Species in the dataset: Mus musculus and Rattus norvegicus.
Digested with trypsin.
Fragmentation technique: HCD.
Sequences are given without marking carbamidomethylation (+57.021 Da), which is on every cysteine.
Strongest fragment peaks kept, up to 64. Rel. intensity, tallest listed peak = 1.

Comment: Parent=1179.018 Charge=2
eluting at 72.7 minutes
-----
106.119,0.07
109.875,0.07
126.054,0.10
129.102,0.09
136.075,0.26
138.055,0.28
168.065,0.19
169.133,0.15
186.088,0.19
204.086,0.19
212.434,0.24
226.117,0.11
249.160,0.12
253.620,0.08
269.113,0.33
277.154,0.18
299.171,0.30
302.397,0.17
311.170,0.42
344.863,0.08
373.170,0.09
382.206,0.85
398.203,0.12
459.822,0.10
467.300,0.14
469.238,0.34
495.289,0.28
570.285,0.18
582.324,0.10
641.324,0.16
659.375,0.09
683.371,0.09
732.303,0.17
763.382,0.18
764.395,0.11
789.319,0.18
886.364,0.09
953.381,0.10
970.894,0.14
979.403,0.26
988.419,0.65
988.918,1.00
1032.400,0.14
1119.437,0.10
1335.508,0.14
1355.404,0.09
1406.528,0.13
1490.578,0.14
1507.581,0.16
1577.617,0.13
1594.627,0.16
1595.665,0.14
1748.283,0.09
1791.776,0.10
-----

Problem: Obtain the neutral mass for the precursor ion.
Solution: 2356.021 Da, found by subtracting 1.00728 from the m/z and multiplying the difference by 2.

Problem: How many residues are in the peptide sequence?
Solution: Length: 22 residues.

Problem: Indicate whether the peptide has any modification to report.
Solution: No reportable modification.

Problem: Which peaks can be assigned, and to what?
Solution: y2 269.113, y7 763.382, b3 373.170, b6 732.303, b7 789.319, b9 1032.400, b10 1119.437, b12 1335.508, b13 1406.528, b14 1507.581, b15 1594.627, b19++ 988.419, b2-H2O 226.117, b14-NH3 1490.578, b15-NH3 1577.617, b19-H2O++ 979.403, int NA 186.088, int IY-CO 249.160, int IY 277.154, int NAI 299.171, int PVN 311.170, int PVNA 382.206, int SPVN 398.203, int PVNAI 495.289, Y immonium 136.075, y7 13C 764.395, b19++ 13C 988.918

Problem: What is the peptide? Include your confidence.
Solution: DKEETEGNESSEATSPVNAIYS (high, 99%)